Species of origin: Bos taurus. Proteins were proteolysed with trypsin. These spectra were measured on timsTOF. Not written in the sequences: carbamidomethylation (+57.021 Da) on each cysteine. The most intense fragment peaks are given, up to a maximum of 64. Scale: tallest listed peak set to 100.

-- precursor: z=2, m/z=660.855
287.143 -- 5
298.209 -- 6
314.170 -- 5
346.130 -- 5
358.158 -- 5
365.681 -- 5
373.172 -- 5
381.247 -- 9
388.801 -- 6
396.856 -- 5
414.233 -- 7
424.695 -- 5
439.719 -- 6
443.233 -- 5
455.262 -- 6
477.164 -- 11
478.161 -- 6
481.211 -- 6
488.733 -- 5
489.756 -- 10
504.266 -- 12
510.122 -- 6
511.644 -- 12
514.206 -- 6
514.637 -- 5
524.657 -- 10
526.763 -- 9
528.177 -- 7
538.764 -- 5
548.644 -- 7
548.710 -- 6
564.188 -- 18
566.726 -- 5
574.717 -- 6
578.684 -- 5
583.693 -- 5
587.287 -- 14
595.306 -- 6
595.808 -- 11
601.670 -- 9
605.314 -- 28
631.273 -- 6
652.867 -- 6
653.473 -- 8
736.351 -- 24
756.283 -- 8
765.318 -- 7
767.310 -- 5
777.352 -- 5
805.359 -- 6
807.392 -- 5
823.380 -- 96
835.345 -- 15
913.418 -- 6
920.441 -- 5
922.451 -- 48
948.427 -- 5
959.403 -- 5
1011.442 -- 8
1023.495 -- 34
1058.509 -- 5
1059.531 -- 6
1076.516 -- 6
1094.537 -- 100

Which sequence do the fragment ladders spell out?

The precursor, m/z 660.855 with charge state 2+, has neutral mass 1319.695 Da.

y series, C-terminal end first, starting from the mass of water plus a proton (19.018):
y 504.266: +485.248 = a gap of unknown composition
y 605.314: +101.048 = T
y 736.351: +131.037 = M
y 823.380: +87.029 = S
y 922.451: +99.071 = V
y 1023.495: +101.044 = T
y 1094.537: +71.042 = A
What remains between the final y ion and the whole peptide (MH+)? 226.17 = maybe L/I + L/I

So far the sequence reads <226.17>ATVSMT<485.248>, with masses in place of the unread parts.

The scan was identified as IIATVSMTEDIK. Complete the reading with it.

II accounts for the 226.17 gap (calc. 226.168).
EDIK accounts for the 485.248 gap (calc. 485.249).
The peptide's calculated mass is 1319.701 Da.

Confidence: high
Fragment assignments: 1094.537 [y10] | 823.380 [y7] | 922.451 [y8] | 1023.495 [y9] | 605.314 [y5] | 736.351 [y6] | 504.266 [y4] | 477.164 [internal-MTED] | 595.808 [y11-17(2+)] | 381.247 [b4-18] | 1076.516 [y10-18] | 298.209 [b3] | 595.306 [y11-18(2+)] | 358.158 [internal-EDI] | 538.764 [y10-18(2+)]